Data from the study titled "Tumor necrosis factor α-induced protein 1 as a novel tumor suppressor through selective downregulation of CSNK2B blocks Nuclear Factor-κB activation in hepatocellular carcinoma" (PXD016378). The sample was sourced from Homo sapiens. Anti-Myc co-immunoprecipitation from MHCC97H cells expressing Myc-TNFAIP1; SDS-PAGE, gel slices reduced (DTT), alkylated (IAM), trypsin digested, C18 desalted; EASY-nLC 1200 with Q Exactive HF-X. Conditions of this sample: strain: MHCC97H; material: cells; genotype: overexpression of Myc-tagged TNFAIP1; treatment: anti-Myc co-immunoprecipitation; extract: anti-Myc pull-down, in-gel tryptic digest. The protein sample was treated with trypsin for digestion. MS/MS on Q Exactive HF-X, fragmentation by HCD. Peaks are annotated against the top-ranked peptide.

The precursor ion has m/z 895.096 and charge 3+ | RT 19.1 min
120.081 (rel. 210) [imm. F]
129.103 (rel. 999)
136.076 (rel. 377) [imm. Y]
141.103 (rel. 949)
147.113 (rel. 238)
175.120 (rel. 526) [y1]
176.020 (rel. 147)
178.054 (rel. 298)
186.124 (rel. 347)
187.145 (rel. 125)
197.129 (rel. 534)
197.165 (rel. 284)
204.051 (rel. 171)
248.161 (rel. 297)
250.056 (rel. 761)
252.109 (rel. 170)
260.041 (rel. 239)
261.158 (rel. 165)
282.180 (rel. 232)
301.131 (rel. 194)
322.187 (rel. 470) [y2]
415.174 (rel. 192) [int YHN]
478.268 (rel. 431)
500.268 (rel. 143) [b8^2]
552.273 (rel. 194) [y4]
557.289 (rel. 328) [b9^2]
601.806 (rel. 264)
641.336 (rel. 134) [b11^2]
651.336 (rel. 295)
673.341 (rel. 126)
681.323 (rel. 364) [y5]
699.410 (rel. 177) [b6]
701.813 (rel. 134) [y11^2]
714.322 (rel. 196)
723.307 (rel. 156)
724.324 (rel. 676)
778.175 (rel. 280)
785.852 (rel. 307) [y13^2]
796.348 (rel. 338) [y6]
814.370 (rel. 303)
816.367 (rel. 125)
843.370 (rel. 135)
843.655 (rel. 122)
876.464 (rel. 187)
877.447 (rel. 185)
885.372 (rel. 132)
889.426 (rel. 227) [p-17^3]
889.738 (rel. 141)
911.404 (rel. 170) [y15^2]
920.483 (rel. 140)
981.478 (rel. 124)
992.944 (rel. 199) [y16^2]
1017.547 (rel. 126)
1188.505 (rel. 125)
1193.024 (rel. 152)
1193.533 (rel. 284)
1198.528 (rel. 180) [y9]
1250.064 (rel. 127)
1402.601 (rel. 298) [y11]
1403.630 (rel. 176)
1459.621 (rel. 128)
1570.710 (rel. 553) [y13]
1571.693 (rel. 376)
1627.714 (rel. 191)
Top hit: KLTALD(cam)YHNPAGFNC(cam)KDETEFR
P(correct): 0.30
Runners-up: (cam)-KLTALDYHNPAGFNC(cam)KDETEFR, probability 0.30; K(cam)LTALDYHNPAGFNC(cam)KDETEFR, probability 0.20
The site of the modification is ambiguous.
Measured neutral mass: 2682.266 Da